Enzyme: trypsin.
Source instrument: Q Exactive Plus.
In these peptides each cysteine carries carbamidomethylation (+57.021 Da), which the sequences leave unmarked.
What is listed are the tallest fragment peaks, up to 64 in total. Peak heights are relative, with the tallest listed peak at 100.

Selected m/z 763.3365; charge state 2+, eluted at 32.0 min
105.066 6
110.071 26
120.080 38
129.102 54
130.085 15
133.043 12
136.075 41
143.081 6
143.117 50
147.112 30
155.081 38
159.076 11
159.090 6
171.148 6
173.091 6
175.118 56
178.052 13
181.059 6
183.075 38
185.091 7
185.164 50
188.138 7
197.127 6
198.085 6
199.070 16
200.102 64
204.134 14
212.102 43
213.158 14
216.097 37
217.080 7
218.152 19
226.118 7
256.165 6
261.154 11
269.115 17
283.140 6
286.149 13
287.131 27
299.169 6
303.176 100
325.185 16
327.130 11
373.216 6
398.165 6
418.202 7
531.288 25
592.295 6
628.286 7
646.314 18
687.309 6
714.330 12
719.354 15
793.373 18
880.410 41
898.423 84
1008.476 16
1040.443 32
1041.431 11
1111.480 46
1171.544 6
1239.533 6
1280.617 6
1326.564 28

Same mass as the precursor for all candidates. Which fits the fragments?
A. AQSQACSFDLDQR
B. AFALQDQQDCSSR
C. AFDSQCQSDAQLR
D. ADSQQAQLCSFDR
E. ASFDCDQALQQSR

A, AQSQACSFDLDQR. Matching the b and y ions to the spectrum gives 13 for A, 3 for B, 1 for C, 1 for D and 2 for E.

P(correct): 0.99
Assigned peaks: 303.176: y2, 200.102: b2, 175.118: y1, 1111.480: y9, 880.410: y7, 120.080: imm. F, 183.075: b2-NH3, 216.097: QS internal, 1040.443: y8, 1326.564: y11, 287.131: b3, 531.288: y4, 646.314: y5, 793.373: y6, 286.149: y2-NH3, 133.043: imm. C(cam), 418.202: y3, 198.085: QS-H2O internal, 398.165: b4-NH3, 1239.533: y10